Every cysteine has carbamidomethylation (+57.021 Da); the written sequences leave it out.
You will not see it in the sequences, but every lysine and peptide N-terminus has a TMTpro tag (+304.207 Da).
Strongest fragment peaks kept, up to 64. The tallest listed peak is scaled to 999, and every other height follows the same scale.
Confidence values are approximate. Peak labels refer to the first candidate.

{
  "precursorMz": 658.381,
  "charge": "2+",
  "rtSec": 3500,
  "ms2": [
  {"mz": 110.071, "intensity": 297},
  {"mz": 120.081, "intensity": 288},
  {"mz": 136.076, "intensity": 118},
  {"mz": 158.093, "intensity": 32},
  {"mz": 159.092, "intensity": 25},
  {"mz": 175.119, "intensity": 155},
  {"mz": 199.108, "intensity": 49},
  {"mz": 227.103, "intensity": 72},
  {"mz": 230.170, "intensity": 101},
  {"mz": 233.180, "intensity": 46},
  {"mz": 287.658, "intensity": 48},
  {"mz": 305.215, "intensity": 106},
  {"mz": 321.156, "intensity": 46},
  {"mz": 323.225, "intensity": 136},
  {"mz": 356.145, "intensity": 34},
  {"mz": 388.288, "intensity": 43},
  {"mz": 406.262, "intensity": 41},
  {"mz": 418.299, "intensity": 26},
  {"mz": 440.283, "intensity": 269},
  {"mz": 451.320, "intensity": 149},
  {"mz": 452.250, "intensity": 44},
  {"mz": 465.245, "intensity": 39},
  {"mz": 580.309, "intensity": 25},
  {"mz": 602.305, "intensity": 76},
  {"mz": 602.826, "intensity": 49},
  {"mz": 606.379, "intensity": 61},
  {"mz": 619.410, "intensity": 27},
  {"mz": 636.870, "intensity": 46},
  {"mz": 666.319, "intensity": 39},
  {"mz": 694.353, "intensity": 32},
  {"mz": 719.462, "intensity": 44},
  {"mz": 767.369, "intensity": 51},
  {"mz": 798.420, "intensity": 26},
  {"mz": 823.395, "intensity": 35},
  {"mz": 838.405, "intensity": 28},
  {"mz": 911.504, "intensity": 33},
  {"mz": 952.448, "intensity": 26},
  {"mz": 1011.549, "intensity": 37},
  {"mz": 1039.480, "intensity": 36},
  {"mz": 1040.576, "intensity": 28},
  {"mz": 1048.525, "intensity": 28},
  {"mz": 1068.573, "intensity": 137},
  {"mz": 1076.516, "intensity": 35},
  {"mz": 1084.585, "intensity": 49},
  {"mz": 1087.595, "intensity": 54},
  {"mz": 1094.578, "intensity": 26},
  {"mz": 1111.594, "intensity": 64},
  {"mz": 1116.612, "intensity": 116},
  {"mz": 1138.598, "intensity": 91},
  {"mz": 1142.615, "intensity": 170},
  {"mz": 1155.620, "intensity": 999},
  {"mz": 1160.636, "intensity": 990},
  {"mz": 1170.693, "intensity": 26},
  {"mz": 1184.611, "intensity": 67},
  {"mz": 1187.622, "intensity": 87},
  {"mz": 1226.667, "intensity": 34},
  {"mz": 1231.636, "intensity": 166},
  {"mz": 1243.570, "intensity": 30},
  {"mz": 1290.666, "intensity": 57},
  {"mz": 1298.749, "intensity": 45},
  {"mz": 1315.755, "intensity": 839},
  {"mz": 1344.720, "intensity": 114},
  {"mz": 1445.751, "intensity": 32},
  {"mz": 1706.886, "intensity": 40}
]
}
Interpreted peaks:
precursor: 1315.76
y1: 175.12
Y immonium: 136.08
tag ion: 305.22
b3: 606.38
y2-NH3: 321.16
b4: 719.46
b1: 406.26
y1-NH3: 158.09
Proposed sequence: TLSLTGTYR [90%]
Calculated mass: 1314.7468 Da
Cleavages seen: 4 of 8
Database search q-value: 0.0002
Protein's organism: Rattus norvegicus
Observed mass: 1314.747 Da
Order not shown by the fragments: L2-S3, T5-Y8

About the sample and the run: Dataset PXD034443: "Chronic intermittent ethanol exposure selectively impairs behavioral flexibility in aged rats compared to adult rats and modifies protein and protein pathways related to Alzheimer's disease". This sample is of Rattus norvegicus origin. Experimental condition: material: hippocampus; time: young adult (8 weeks old at start); tmt mix: ethanol gavage and water gavage rats; fraction: 11. Proteins were cut into peptides with trypsin. Note that the instrument was Q Exactive HF.